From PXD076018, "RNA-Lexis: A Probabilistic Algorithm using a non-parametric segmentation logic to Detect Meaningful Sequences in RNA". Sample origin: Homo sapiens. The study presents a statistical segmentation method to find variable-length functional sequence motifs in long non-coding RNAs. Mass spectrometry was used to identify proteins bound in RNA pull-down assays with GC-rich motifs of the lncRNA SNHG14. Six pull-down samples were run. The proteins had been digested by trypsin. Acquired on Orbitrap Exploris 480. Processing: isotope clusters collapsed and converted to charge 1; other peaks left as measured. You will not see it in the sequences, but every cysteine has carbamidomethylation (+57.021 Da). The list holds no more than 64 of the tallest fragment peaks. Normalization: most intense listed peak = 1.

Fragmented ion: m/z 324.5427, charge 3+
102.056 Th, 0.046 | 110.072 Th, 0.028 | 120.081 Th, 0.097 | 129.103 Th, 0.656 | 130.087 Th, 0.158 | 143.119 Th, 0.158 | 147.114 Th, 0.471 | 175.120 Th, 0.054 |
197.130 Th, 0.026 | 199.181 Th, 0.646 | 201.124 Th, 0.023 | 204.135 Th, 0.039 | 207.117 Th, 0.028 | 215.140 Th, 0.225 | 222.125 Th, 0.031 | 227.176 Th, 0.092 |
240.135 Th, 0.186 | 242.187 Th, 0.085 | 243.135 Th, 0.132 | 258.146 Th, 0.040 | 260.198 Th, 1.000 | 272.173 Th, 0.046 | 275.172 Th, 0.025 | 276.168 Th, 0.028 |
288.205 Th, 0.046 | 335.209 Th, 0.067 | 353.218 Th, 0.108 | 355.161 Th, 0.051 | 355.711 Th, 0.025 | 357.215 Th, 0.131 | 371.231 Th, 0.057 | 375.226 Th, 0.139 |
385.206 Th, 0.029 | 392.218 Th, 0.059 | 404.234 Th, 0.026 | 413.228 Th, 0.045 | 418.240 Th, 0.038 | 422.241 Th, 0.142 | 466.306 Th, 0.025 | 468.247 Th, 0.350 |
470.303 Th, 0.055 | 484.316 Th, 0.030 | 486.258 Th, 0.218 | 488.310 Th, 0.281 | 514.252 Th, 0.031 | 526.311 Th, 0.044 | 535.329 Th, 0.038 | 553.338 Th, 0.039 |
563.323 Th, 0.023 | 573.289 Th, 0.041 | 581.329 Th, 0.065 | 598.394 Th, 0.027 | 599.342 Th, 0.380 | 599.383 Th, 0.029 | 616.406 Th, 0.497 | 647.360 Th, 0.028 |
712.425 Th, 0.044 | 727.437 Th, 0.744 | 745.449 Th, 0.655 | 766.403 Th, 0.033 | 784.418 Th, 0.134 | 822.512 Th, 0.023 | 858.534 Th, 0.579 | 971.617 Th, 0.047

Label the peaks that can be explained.
ion	m/z
y1	147.114
y2	260.198
y3	375.226
y4	488.310
y5	616.406
y6	745.449
y7	858.534
b2	227.176
b4	484.316
b6	712.425
y1-H2O	129.103
y1-NH3	130.087
y2-H2O	242.187
y3-H2O	357.215
y4-H2O	470.303
y5-H2O	598.394
y5-NH3	599.383
y6-H2O	727.437
b4-H2O	466.306
a2	199.181
precursor	971.617
internal IE-CO	215.140
internal EK-H2O	240.135
internal IE	243.135
internal EK	258.146
internal IEK-H2O	353.218
internal IEK	371.231
internal EKLD	486.258
imm. E	102.056

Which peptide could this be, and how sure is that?
LIEKLDIK 99%

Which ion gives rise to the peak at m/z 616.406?
m/z: 616.406 | Ion: y5 | Description: the last 5 residues (KLDIK), charge 1+

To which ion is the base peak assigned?
m/z: 260.198 | Ion: y2 | Description: the last 2 residues (IK), charge 1+

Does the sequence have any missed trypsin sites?
It contains 1, located after K4.

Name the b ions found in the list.
b2, b4 and b6.